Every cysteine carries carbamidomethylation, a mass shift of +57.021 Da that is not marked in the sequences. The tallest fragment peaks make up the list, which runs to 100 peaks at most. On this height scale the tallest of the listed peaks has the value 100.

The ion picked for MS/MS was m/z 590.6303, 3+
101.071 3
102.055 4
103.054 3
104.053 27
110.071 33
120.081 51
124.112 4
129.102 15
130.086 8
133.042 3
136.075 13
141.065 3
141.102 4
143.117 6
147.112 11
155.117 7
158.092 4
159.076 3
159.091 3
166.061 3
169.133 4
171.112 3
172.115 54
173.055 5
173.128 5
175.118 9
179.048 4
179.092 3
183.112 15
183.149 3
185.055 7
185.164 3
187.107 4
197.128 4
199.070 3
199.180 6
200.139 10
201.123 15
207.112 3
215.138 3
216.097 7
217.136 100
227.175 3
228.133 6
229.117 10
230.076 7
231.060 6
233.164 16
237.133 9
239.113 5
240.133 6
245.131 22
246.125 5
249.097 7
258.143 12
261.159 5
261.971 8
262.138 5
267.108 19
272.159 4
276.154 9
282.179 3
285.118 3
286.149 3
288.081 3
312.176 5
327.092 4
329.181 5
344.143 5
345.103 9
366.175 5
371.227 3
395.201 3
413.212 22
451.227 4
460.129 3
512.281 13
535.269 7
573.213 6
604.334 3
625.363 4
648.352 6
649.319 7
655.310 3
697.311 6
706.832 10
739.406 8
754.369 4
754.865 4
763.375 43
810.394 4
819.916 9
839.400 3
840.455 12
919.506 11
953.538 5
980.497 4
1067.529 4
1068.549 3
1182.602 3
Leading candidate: MILDDGGDLTNIVHEK
Match probability: 99%
Not ruled out: none in contention
Modifications: none
Theoretical neutral mass: 1768.8665 Da
Precursor mass error: +1.4 ppm
Share of listed intensity explained: 60%
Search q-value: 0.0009
Precursor neutral mass: 1768.869 Da
Matched peaks:
147.112  y_1
276.154  y_2
413.212  y_3
207.112  y_3++
512.281  y_4
625.363  y_5
739.406  y_6
840.455  y_7
953.538  y_8
1182.602  y_11
649.319  y_12++
706.832  y_13++
763.375  y_14++
819.916  y_15++
245.131  b_2
129.102  y_1-H2O
130.086  y_1-NH3
258.143  y_2-H2O
395.201  y_3-H2O
754.369  y_14-H2O++
754.865  y_14-NH3++
217.136  a_2
173.055  int DG
197.128  int LT-H2O
199.180  int IL-CO
200.139  int NI-CO
201.123  int LD-CO
215.138  int LT
216.097  int TN
227.175  int IL
228.133  int NI
229.117  int LD
230.076  int DGG
231.060  int DD
237.133  int VH
239.113  int HE-CO
249.097  int HE-H2O
267.108  int HE
288.081  int DDG
329.181  int LTN
344.143  int LDD
345.103  int DDGG
366.175  int VHE
102.055  imm. E
104.053  imm. M
110.071  imm. H

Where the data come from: Sample from Brugia malayi. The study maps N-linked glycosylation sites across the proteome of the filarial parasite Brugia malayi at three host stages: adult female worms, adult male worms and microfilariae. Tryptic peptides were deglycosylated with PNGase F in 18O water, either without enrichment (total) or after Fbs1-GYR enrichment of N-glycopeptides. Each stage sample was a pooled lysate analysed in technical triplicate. The sample: material: microfilariae; time: microfilariae; treatment: PNGase F deglycosylation in 18O water; extract: total tryptic peptides (no enrichment). The digesting enzyme was trypsin. Mass spectrometer: Q Exactive. Fragmentation method: HCD.